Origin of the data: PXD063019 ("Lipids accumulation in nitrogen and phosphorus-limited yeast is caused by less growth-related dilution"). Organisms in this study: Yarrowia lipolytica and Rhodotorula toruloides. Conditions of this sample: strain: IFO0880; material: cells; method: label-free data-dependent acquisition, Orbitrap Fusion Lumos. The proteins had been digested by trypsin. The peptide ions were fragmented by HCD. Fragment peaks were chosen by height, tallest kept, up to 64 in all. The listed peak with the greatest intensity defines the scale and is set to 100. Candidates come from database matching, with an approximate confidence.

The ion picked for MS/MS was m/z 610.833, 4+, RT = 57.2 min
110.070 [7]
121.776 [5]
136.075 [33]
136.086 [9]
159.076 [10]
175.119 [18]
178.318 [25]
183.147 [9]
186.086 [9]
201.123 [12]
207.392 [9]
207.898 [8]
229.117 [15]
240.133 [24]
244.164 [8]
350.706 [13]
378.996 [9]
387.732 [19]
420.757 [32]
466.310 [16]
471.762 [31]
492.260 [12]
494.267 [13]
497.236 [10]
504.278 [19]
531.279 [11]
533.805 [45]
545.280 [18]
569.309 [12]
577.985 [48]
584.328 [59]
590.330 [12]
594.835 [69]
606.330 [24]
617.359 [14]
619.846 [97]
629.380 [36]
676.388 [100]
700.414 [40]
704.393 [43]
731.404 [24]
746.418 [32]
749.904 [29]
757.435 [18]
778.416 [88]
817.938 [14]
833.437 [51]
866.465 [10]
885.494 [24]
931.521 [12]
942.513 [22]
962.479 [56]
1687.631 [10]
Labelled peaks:
676.388: y12 2+
619.846: y11 2+
778.416: y14 2+
594.835: precursor-CH4SO 4+
584.328: y10 2+
833.437: y15-H2O 2+
533.805: y9 2+
700.414: b6
629.380: b5
136.075: imm. Y
420.757: y7 2+
746.418: y14-CH4SO 2+
471.762: b9 2+
749.904: y13 2+
885.494: b8
606.330: precursor-H2O 4+
942.513: b9
545.280: b10 2+
175.119: y1
757.435: b7
466.310: b4
350.706: b6 2+
186.086: GQ internal
Candidate peptides: {"RPVIYAGQGM(ox)LATPEGPELLRR": "99%"}
Formula: C107H178N32O31S
Explained intensity: 65%
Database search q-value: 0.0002
Observed mass: 2439.303 Da